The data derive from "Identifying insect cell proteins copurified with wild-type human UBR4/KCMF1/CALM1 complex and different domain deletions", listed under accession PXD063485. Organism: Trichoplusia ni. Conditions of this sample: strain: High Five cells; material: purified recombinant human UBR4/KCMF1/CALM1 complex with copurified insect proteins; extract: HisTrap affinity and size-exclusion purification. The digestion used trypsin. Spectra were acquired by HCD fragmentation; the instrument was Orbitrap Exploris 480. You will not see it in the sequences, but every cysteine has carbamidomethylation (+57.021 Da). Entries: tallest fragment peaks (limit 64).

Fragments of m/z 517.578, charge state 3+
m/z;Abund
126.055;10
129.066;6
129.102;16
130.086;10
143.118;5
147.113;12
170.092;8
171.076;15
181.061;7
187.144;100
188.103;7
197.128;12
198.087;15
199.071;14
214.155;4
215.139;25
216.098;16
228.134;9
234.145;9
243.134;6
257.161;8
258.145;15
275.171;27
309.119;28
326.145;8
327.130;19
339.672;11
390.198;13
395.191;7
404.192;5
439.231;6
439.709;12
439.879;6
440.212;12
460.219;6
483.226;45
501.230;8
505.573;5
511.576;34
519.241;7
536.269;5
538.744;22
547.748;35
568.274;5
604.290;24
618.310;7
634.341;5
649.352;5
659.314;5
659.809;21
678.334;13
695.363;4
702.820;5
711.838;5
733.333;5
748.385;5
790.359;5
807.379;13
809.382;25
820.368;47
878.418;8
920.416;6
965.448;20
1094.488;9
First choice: QSQLESAEQRCSK
Probability correct: 99%
Modifications: only the fixed ones
Formula: C60H103N21O25S
Calculated mass: 1549.7155 Da
Explained intensity: 54%
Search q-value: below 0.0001
Fragment assignments: 129.102 y1-18; 130.086 y1-17; 147.113 y1; 188.103 a2; 198.087 b2-18; 199.071 b2-17; 215.139 int LE-28; 216.098 b2; 234.145 y2; 243.134 int LE; 326.145 b3-18; 327.130 b3-17; 339.672 y5^2; 395.191 y6-18^2; 404.192 y6^2; 439.231 b4-18; 439.709 y7^2; 440.212 b4-17; 483.226 y8^2; 511.576 precursor-18^3; 538.744 y9-18^2; 547.748 y9^2; 568.274 b5-18; 604.290 y10^2; 659.314 y11-18^2; 659.809 y11-17^2; 678.334 y5; 702.820 b12^2; 711.838 y12^2; 790.359 y6-17; 807.379 y6; 878.418 y7; 965.448 y8; 1094.488 y9